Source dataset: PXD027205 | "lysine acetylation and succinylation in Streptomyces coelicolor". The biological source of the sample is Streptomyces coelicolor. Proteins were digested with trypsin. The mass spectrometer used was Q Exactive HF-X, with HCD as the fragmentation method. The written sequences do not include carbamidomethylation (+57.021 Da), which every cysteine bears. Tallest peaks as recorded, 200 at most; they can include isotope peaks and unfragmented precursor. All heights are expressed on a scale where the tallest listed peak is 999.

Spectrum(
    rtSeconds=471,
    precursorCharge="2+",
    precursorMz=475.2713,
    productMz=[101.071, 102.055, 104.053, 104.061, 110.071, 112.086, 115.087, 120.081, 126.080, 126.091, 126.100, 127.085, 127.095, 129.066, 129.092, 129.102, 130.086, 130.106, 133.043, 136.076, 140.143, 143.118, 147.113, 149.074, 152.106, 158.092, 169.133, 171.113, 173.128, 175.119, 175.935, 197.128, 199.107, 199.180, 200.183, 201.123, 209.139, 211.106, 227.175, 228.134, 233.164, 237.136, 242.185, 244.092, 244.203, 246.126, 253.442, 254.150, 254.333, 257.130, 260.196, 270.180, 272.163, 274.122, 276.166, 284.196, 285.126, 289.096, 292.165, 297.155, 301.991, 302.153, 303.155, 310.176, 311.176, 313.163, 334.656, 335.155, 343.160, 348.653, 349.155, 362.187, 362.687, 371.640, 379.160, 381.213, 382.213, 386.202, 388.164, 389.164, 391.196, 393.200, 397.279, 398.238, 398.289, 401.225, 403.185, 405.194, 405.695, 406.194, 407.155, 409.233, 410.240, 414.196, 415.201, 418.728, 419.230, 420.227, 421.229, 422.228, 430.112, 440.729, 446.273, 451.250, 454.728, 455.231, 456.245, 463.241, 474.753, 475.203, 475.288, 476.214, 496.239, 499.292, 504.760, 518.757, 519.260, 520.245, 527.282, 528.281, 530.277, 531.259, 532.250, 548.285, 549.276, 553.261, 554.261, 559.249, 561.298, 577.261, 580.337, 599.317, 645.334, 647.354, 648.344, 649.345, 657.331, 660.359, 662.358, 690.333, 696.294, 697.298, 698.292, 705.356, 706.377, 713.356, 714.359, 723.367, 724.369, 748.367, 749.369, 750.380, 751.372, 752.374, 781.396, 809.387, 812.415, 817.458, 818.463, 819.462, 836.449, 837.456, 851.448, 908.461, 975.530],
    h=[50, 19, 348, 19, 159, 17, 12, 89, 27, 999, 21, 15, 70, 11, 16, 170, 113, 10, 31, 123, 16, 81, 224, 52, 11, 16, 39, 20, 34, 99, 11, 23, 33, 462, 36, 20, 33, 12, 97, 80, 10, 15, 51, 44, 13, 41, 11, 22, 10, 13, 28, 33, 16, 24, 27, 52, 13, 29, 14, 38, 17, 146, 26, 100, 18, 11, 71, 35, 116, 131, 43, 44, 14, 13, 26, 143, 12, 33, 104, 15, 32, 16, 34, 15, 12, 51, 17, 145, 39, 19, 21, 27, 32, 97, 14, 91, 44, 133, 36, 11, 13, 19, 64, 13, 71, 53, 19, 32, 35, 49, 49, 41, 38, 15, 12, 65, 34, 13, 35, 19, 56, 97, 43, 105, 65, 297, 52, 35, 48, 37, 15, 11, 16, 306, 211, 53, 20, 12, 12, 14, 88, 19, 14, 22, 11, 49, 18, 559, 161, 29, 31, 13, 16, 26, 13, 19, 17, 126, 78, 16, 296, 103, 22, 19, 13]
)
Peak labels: 126.091 -> imm(K(ac)-NH3), 127.095 -> imm(K(ac)-NH3) M+1, 129.102 -> y1-H2O, 130.086 -> y1-NH3, 130.106 -> y1-H2O M+1, 136.076 -> imm(Y), 143.118 -> imm(K(ac)), 147.113 -> y1, 199.180 -> a2, 200.183 -> a2 M+1, 227.175 -> b2, 244.092 -> internal-GDA, 276.166 -> b5-H2O 2+, 292.165 -> y2-H2O, 310.176 -> y2, 311.176 -> y2 M+1, 343.160 -> internal-K(ac)GD, 362.187 -> y6 2+, 362.687 -> y6 2+ M+1, 381.213 -> y3, 382.213 -> y3 M+1, 397.279 -> b3, 407.155 -> internal-GDAY, 414.196 -> internal-K(ac)GDA, 415.201 -> internal-K(ac)GDA M+1, 418.728 -> y7 2+, 419.230 -> y7 2+ M+1, 456.245 -> internal-LK(ac)GD, 496.239 -> y4, 553.261 -> y5, 554.261 -> y5 M+1, 705.356 -> y6-H2O, 723.367 -> y6, 724.369 -> y6 M+1, 836.449 -> y7, 837.456 -> y7 M+1
Ranking:
1. ILK(ac)GDAYK - 99%
Theoretical neutral mass: 948.5280 Da
Error: +0.0 ppm
Share of listed intensity explained: 47%
Backbone bonds with an ion: 7 of 7
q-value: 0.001
Protein: Large ribosomal subunit protein uL18 (rplR, P46788)
Protein's organism: Streptomyces coelicolor
Measured neutral mass: 948.528 Da
Stretches of unproven order: none